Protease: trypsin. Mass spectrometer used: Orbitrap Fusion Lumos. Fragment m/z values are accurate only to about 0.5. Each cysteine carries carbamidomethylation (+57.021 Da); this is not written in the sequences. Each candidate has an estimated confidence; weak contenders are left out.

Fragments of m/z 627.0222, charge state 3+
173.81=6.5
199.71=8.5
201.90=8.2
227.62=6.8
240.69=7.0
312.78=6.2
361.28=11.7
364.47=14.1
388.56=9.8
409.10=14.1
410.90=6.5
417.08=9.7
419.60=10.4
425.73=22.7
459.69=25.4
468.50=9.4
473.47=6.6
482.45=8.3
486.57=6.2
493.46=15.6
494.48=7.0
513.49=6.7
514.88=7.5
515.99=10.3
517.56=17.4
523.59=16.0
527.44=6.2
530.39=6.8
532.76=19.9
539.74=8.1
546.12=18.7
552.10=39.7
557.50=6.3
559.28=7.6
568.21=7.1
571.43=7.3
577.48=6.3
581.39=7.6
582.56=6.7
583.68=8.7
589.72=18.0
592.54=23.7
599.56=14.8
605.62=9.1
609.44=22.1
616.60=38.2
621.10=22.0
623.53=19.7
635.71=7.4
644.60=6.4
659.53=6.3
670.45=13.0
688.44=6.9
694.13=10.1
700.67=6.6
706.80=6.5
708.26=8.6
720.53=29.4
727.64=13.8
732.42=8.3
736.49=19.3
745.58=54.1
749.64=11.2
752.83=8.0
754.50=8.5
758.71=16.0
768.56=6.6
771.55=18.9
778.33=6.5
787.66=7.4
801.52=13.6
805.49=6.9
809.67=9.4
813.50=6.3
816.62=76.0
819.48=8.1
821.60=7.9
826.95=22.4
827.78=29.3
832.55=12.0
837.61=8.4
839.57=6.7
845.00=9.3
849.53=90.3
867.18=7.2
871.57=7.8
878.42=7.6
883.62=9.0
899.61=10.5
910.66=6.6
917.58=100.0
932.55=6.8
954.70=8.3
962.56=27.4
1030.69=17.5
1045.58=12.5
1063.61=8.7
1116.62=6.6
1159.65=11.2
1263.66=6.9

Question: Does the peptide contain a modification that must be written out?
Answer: No, none to report.

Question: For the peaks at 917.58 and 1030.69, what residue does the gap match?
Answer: A residue mass of 113.08, that of leucine or isoleucine (L/I), matches the observed gap of 113.11.

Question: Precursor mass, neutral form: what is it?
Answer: 1878.045 Da [(m/z − 1.00728) × 3].

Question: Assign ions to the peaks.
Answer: 388.56 y3+ | 517.56 y4+ | 616.60 y5+ | 745.58 y6+ | 816.62 y7+ | 409.10 y7++ | 917.58 y8+ | 459.69 y8++ | 1030.69 y9+ | 515.99 y9++ | 1159.65 y10+ | 644.60 y11++ | 694.13 y12++ | 758.71 y13++ | 826.95 y14++ | 552.10 y14+++ | 883.62 y15++ | 589.72 y15+++ | 364.47 b3+ | 493.46 b4+ | 592.54 b5+ | 720.53 b6+ | 849.53 b7+ | 962.56 b8+ | 1063.61 b9+ | 532.76 b9++ | 568.21 b10++ | 1263.66 b11+ | 867.18 b15++ | 599.56 y5-NH3+ | 727.64 y6-H2O+ | 832.55 b7-NH3+ | 523.59 b9-H2O++ | 623.53 b11-H2O++ | 821.60 a7+ | 494.48 b4+ iso1

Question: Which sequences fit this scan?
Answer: LLHEVQELTAEVEKIK, probability 99%

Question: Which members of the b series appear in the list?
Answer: b3, b4, b5, b6, b7, b8, b9, b10, b11 and b15.

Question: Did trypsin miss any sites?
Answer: Cleavage was missed after K14, for a total of 1.